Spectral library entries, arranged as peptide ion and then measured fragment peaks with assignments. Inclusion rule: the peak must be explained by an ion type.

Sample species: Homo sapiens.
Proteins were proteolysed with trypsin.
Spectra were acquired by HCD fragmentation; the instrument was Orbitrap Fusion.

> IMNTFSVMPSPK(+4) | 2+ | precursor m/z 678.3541
120.080 38 Imm-F
217.137 100 a2
245.132 23 b2
248.191 24 y2
359.175 12 b3
414.263 16 y4-H2O
432.276 55 y4
460.220 15 b4
563.321 50 y5
749.414 58 y7
896.479 63 y8
997.533 34 y9
1093.569 21 y10-H2O
1111.576 77 y10
Est. probability: 0.99

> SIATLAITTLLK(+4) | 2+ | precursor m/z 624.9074
151.137 4 y1
173.093 5 int. AT
173.128 100 a2
201.123 39 b2
264.221 5 y2
268.167 9 int. IAT-H2O
272.161 12 b3
286.177 3 int. IAT
355.201 14 b4-H2O
357.215 5 int. ATLA
373.210 6 b4
377.305 4 y3
468.285 5 b5-H2O
478.358 8 y4
539.322 4 b6-H2O
579.404 18 y5
692.484 24 y6
763.522 44 y7
876.614 20 y8
977.661 28 y9
1030.695 7 y10-H2O
1048.693 50 y10
Est. probability: 0.99

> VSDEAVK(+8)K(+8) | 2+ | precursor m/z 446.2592
137.116 20 y1-H2O
155.127 7 y1
159.113 23 a2
187.108 11 b2
201.087 3 int. EA
203.066 6 int. SD
236.185 8 int. VK(+8)
245.077 5 int. DE
273.227 5 y2-H2O
291.236 30 y2
316.114 16 int. DEA
332.108 7 int. SDE
390.304 9 y3
396.725 10 y7++
403.145 24 int. SDEA
415.185 4 int. DEAV
461.342 14 y4
474.223 4 a5
484.205 3 b5-H2O
502.214 10 b5
572.375 5 y5-H2O
590.385 20 y5
705.411 43 y6
774.434 6 y7-H2O
792.443 100 y7
Est. probability: 0.99

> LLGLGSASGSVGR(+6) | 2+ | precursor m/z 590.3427
199.181 37 a2
227.175 20 b2
284.197 27 b3
481.277 12 y5
639.349 29 y7
726.384 21 y8
765.381 10 y9-H2O
783.403 100 y9
896.496 18 y10
953.512 89 y11
Est. probability: 0.99

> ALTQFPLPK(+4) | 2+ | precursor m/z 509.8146
120.081 53 Imm-F
133.128 6 y1-H2O
151.139 13 y1
157.134 96 a2
185.129 41 b2
187.145 10 int. LT-CO
215.141 25 int. LT
230.116 28 int. TQ
230.182 15 y2-H2O
248.191 89 y2
458.329 58 y4
605.397 78 y5
716.433 19 y6-NH3
733.455 23 y6
834.501 100 y7
Est. probability: 0.99